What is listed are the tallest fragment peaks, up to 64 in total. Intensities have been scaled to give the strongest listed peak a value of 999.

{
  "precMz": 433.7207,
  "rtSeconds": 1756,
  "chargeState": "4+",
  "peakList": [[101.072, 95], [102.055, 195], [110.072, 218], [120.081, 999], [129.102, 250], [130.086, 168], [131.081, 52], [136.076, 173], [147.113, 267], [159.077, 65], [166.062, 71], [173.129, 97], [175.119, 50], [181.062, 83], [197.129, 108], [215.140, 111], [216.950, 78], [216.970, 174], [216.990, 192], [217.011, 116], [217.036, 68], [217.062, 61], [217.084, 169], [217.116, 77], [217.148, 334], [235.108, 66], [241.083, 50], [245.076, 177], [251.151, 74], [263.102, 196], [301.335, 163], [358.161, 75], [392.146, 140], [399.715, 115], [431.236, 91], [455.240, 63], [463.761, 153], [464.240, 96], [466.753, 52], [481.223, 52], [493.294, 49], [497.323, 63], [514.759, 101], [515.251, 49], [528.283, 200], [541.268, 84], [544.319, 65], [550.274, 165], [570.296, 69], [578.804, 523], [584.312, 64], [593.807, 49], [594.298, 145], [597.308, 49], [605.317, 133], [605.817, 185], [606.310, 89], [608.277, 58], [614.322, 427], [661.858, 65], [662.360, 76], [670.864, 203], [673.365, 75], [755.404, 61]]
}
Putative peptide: FDELATENHCRRIK 99%
Elemental formula: C73H118N24O23S
Intensity explained: 56%
Cleavages seen: 7 of 13
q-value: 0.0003
Taxon: Mus musculus
Precursor neutral mass: 1730.854 Da
Stretches of unproven order: F1-D2, N8-I13
Peak annotations:
mz,ion
102.055,immonium E
110.072,immonium H
120.081,immonium F
129.102,y1-H2O
130.086,y1-NH3
147.113,y1
217.084,int DE-CO
235.108,a2
245.076,int DE
263.102,b2
358.161,int DEL
392.146,b3
463.761,y7²⁺
528.283,y8²⁺
570.296,y9-NH3²⁺
578.804,y9²⁺
605.317,y10-H2O²⁺
605.817,y10-H2O²⁺ M+1
614.322,y10²⁺
661.858,y11-H2O²⁺
662.360,y11-H2O²⁺ M+1
670.864,y11²⁺

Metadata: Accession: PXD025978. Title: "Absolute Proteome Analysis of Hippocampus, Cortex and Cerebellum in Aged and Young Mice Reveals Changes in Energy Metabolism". Species: Mus musculus. Experimental condition: strain: C57BL/10J; extract: SDS lysate, MED FASP LysC and trypsin digest. Protein digestion was performed with trypsin. These are HCD spectra acquired on Q Exactive HF.